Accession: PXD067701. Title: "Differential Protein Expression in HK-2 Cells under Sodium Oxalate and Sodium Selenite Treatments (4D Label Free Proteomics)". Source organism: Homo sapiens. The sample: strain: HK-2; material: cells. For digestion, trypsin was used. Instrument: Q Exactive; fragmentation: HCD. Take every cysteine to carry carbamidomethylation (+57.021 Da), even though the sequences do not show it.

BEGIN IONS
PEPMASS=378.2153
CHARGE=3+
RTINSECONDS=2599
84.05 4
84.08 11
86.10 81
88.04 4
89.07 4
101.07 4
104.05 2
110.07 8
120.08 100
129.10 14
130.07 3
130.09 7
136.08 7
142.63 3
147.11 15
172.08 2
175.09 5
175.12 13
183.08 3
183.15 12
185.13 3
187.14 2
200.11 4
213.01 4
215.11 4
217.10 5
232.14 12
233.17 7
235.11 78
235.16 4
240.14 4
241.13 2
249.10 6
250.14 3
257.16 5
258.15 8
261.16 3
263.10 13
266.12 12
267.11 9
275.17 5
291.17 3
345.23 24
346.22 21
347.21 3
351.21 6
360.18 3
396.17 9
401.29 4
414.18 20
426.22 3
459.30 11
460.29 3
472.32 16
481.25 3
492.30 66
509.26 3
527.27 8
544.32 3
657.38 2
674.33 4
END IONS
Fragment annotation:
m/z 147.11: y1 +K
m/z 275.17: y2 +Q
m/z 346.22: y3 +A
m/z 459.30: y4 +L
m/z 267.11: b2 +EH
m/z 414.18: b3 +F
m/z 527.27: b4 +L
m/z 674.33: b5 +F
m/z 129.10: y1-18
m/z 130.09: y1-17
m/z 257.16: y2-18
m/z 258.15: y2-17
m/z 249.10: b2-18
m/z 396.17: b3-18
m/z 509.26: b4-18
m/z 185.13: int(LA)
m/z 200.11: int(AQ)
m/z 233.17: int(FL-28)
m/z 261.16: int(FL)
m/z 84.05: immonium E-18
m/z 84.08: immonium K-17
m/z 86.10: immonium L/I
m/z 101.07: immonium Q
m/z 110.07: immonium H
m/z 120.08: immonium F
Candidates:
1. EHFLFLAQK (near certain, 99%)
Mods: none
Formula: C55H81N13O13
Calculated monoisotopic mass: 1131.6077 Da
Error: +14.4 ppm
Intensity explained: 52%
Backbone bonds with an ion: 7 of 8
Protein match: Signal transducer and activator of transcription 6 (STAT6, P42226)
Position in protein: 472-480
Protein's organism: Homo sapiens
Neutral mass: 1131.624 Da
Peptide ends: one end was not made by the enzyme
Residues the ladder does not order: E1-H2